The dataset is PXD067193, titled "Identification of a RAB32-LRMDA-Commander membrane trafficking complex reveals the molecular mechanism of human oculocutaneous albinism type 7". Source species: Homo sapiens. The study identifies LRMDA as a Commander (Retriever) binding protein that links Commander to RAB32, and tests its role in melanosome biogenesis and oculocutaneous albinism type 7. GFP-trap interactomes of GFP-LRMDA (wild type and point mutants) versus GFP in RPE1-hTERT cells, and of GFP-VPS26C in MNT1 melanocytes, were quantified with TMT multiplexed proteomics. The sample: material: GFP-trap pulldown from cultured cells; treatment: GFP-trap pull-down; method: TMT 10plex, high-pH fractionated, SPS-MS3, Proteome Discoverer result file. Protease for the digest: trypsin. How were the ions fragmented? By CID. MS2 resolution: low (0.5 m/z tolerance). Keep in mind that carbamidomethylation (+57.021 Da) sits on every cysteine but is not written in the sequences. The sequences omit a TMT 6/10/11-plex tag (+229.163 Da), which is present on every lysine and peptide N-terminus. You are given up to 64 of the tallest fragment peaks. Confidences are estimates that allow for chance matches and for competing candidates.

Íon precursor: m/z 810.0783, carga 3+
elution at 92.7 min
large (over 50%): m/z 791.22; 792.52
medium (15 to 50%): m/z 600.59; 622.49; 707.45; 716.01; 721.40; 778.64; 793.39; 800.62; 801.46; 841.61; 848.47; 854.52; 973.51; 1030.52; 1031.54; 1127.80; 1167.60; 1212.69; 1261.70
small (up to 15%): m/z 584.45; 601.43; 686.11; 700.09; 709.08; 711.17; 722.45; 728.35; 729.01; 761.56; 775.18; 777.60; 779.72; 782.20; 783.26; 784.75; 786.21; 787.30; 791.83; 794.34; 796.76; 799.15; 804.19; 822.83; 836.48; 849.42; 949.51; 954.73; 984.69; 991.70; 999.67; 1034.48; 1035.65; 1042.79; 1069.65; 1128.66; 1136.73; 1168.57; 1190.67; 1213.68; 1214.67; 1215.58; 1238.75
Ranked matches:
#1 DQFLDTLQAHGHDVNSFVR, 99%
Modified residues: only the fixed ones; Molecular formula: C104[13C]4H163N30[15N]O33; Calculated monoisotopic mass: 2427.2134 Da; Intensity explained: 40%; Protein: Condensin complex subunit 1 (NCAPD2, Q15021); Protein positions: 363-381; Organism: Homo sapiens; Measured neutral mass: 2427.213 Da; Stretches of unproven order: Q2-D5, L7-Q8, V14-V18
Peak annotations:
y6 721.40
y7 836.48
y8 973.51
y9 1030.52
y10 1167.60
y10(2+) 584.45
y14(2+) 791.22
y18(2+) 1042.79
b6 949.51
b8 1190.67
b9 1261.70
b10(2+) 700.09
b11(2+) 728.35
b13(2+) 854.52
b18(2+) 1127.80
y5 or b9-H2O(2+) 622.49
b5 or y15(2+) 848.47
y6 iso1 722.45
y9 iso1 1031.54
y10 iso1 1168.57